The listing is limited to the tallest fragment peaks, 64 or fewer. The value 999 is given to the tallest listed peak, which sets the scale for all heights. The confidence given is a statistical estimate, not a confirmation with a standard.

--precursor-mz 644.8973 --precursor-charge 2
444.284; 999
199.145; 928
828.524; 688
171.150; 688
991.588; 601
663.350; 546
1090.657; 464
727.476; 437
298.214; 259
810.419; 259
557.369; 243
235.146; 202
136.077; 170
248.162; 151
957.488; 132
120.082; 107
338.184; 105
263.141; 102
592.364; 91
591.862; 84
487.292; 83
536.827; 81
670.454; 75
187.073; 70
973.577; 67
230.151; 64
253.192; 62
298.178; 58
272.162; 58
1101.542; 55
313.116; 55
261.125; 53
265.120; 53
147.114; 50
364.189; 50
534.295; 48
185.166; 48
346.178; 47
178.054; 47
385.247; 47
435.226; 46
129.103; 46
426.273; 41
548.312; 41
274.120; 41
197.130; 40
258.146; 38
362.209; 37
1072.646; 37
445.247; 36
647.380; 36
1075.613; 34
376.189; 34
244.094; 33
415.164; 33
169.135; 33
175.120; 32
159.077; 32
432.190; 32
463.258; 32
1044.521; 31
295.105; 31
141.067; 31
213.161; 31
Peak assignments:
mz,ion
147.114,y1
248.162,y2
444.284,y4
557.369,y5
670.454,y6
727.476,y7
828.524,y8
991.588,y9
1090.657,y10
199.145,b2
298.214,b3
129.103,y1-18
230.151,y2-18
426.273,y4-18
973.577,y9-18
487.292,y9-18^2
1072.646,y10-18
536.827,y10-18^2
171.150,a2
141.067,TG-18 internal
159.077,TG internal
169.135,PV-28 internal
197.130,PV internal
235.146,VY-28 internal
263.141,VY internal
265.120,YT internal
272.162,TGI internal
298.178,PVT internal
346.178,VYT-18 internal
362.209,VVY internal
364.189,VYT internal
385.247,TGIL internal
435.226,YTGI internal
463.258,VVYT internal
136.077,imm(Y)
Leading candidate: VVVYTGILPVTK
Confidence: confident, 99%
Other possibilities: none found
Modifications: none
Theoretical neutral mass: 1287.7802 Da
Intensity explained: 76%
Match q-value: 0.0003
Precursor neutral mass: 1287.780 Da
Order taken from the database: P9-V10

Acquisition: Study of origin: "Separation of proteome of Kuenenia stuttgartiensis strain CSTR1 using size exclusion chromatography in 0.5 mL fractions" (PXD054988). Material from Candidatus Kuenenia stuttgartensis was analysed. Proteins were cut into peptides with trypsin. Precursors were fragmented using HCD; instrument: Orbitrap Fusion.